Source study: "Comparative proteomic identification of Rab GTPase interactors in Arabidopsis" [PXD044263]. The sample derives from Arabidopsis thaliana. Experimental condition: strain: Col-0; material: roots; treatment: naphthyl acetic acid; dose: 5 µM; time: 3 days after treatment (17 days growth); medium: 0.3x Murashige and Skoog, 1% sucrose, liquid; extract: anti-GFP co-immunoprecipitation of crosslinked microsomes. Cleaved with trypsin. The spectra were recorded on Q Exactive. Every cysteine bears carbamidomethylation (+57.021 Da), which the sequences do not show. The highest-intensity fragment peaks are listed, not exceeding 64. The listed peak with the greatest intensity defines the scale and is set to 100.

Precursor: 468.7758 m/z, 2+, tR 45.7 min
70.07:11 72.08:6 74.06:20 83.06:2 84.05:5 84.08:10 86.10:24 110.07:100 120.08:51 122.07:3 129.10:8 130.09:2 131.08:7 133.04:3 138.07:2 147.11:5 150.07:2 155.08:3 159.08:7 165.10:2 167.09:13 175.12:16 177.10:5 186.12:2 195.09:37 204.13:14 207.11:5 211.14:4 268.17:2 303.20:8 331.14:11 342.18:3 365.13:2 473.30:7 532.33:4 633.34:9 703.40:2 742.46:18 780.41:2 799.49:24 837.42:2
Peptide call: HGPLMLLR
Est. probability: 0.98
Calculated mass: 935.5375 Da
Precursor error: -0.5 ppm
Share of listed intensity explained: 56%
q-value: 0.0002
Order taken from the database: P3-L4, M5-L7
What each peak is:
ion	m/z
y1 +R	175.12
y4 +MLL	532.33
y6 +PL	742.46
y7 +G	799.49
b2 +HG	195.09
a2	167.09
int. GP	155.08
int. PL	211.14
int. GPL	268.17
int. PLM	342.18
P immonium	70.07
L/I immonium	86.10
H immonium	110.07
Probably mixed in: TGFCGLVGK, 2+, precursor 469.74. Ions: y1 147.11, b2 159.08, y2 204.13, y3 303.20, y5 473.30, y6 633.34, y7 780.41